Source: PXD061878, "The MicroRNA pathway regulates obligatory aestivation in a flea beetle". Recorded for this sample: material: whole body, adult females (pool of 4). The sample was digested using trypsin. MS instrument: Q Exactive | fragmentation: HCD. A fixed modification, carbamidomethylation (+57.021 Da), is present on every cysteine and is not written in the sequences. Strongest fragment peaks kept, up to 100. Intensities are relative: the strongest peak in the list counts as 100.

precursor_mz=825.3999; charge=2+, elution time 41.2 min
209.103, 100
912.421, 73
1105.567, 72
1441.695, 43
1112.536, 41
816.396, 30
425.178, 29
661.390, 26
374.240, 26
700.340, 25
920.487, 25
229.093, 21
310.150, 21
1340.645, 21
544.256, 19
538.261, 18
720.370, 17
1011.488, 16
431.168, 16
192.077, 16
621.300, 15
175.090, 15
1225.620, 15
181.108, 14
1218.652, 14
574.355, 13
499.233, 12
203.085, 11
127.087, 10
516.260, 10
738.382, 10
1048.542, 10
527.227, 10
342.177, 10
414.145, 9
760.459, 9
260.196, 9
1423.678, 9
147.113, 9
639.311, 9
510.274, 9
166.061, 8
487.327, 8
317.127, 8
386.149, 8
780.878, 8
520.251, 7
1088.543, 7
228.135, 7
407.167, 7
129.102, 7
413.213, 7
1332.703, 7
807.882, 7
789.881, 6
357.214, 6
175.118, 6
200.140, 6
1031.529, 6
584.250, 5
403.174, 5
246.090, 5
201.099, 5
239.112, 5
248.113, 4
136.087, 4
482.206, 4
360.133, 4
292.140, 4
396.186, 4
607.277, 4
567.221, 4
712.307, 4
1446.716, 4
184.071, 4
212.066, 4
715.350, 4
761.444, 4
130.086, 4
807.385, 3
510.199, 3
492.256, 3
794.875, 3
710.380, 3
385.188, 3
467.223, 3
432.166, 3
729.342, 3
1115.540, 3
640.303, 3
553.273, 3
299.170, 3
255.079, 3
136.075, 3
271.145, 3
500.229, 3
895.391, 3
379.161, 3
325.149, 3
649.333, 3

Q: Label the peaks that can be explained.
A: 175.118 = y1, 553.273 = y4, 700.340 = y5, 912.421 = y7, 1011.488 = y8, 1112.536 = y9, 1225.620 = y10, 1340.645 = y11, 1441.695 = y12, 789.881 = y13^2, 209.103 = b2, 310.150 = b3, 425.178 = b4, 538.261 = b5, 639.311 = b6, 738.382 = b7, 895.391 = y7-17, 1423.678 = y12-18, 780.878 = y13-18^2, 292.140 = b3-18, 407.167 = b4-18, 520.251 = b5-18, 621.300 = b6-18, 720.370 = b7-18, 729.342 = b13-18^2, 181.108 = a2, 710.380 = a7, 816.396 = prec-18^2, 239.112 = HT internal, 379.161 = TNY internal, 467.223 = HTDI internal, 136.075 = imm Y

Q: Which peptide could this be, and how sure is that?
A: AHTDITVPDFTNYR, probability 99%

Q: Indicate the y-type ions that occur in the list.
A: y1, y4, y5, y7, y8, y9, y10, y11, y12 and y13.

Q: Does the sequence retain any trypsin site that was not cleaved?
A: It has none.

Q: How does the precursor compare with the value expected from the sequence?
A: The error is +0.4 ppm relative to the theoretical m/z of 825.3995.